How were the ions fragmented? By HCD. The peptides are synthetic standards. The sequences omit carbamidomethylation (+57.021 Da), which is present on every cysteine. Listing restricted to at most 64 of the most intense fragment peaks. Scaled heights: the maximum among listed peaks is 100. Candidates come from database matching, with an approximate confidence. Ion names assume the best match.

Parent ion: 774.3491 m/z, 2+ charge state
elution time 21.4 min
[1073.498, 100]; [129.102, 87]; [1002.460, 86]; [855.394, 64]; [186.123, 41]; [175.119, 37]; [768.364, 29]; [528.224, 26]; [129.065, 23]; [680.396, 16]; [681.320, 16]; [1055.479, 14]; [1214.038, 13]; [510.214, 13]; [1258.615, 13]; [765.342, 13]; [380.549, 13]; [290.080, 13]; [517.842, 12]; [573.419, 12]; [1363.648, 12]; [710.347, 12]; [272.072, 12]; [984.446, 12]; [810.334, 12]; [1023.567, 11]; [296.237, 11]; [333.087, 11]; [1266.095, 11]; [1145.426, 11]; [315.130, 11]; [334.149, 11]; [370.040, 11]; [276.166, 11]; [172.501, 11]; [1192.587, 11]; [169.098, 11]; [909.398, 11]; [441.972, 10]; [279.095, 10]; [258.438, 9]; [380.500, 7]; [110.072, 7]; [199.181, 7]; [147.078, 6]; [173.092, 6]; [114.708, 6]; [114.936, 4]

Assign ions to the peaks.
y_1 at 175.12; internal-GK at 186.12; b_2-H2O at 272.07; y_2 at 276.17; b_2 at 290.08; b_5-H2O at 528.22; precursor-H2O^2 at 765.34; y_7 at 768.36; y_8 at 855.39; y_9-H2O at 984.45; y_9 at 1002.46; y_10-H2O at 1055.48; y_10 at 1073.50; y_12 at 1258.62

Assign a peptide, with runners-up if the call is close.
ECGKAFSSGSNFTR - secure

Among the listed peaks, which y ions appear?
y1, y2, y7, y8, y9, y10 and y12.